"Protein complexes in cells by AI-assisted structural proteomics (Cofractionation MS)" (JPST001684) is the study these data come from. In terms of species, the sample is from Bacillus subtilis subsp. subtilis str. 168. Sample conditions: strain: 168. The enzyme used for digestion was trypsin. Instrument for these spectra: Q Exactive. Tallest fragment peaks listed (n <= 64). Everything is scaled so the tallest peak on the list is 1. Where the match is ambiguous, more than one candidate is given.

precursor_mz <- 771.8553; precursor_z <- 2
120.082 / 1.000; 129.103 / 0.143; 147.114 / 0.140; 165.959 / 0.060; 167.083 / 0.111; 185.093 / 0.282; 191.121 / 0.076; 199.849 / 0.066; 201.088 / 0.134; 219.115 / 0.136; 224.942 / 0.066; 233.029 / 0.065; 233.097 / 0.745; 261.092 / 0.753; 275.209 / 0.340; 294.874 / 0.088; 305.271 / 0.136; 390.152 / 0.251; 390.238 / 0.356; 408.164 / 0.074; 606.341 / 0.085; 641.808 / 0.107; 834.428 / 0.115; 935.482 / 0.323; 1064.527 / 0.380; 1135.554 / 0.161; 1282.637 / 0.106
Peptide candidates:
1. EMFAETDETVN[Deamidated]KK | 98%
Modified residues: deamidation on N11
Elemental formula: C65H103N15O26S
Monoisotopic mass: 1541.6919 Da
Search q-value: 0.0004
Protein: Triosephosphate isomerase (tpiA, P27876)
Taxon: Bacillus subtilis
Precursor neutral mass: 1541.696 Da
Order not fixed by the main ion series: E1-M2, D7-V10
Fragment matches:
120.082 / 1.000 "F immonium"; 129.103 / 0.143 "y1-H2O"; 147.114 / 0.140 "y1"; 165.959 / 0.060 "?"; 167.083 / 0.111 "?"; 185.093 / 0.282 "?"; 191.121 / 0.076 "int. FA-CO"; 199.849 / 0.066 "?"; 201.088 / 0.134 "int. AE"; 219.115 / 0.136 "int. FA"; 224.942 / 0.066 "?"; 233.029 / 0.065 "?"; 233.097 / 0.745 "a2"; 261.092 / 0.753 "b2"; 275.209 / 0.340 "y2"; 294.874 / 0.088 "?"; 305.271 / 0.136 "?"; 390.152 / 0.251 "b3-H2O"; 390.238 / 0.356 "y3"; 408.164 / 0.074 "b3"; 606.341 / 0.085 "?"; 641.808 / 0.107 "y11 2+"; 834.428 / 0.115 "y7"; 935.482 / 0.323 "y8"; 1064.527 / 0.380 "y9"; 1135.554 / 0.161 "y10"; 1282.637 / 0.106 "y11"